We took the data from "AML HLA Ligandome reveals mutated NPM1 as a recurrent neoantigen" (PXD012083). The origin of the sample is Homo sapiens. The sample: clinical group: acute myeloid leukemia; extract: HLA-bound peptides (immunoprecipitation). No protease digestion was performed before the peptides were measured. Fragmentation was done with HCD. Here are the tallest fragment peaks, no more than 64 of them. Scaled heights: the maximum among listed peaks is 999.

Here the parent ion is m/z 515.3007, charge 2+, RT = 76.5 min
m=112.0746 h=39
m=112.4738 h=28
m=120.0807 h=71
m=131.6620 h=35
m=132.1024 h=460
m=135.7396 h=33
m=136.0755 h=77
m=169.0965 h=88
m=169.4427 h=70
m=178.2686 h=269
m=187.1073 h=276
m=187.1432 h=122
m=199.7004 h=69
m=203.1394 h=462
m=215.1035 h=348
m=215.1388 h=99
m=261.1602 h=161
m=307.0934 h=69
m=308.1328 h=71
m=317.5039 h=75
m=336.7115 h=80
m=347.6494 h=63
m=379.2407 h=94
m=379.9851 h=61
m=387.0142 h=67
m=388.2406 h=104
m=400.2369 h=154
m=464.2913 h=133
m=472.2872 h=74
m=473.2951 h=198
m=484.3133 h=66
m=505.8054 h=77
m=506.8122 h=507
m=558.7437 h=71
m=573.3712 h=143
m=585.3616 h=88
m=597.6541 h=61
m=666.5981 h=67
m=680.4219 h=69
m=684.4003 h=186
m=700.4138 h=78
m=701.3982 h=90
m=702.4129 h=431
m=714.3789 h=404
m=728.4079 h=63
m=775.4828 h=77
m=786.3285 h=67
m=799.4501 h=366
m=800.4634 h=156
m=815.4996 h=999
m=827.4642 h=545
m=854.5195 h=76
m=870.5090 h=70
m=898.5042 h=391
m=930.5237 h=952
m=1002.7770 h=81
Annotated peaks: 132.1024 -> y1, 187.1073 -> a2, 187.1432 -> internal TI-28, 203.1394 -> y2, 215.1035 -> b2, 215.1388 -> internal TI, 573.3712 -> y5, 684.4003 -> y6-18, 702.4129 -> y6, 714.3789 -> b6, 815.4996 -> y7, 827.4642 -> b7, 870.5090 -> a8, 898.5042 -> b8, 930.5237 -> y8
Top hit: VDLERTIAL (very strong, 99%)
Molecular formula: C45H80N12O15
Theoretical neutral mass: 1028.5866 Da
Matched intensity: 58%
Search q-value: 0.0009
Source protein: Probable E3 ubiquitin-protein ligase HERC1 (HERC1, Q15751)
Protein positions: 1139-1147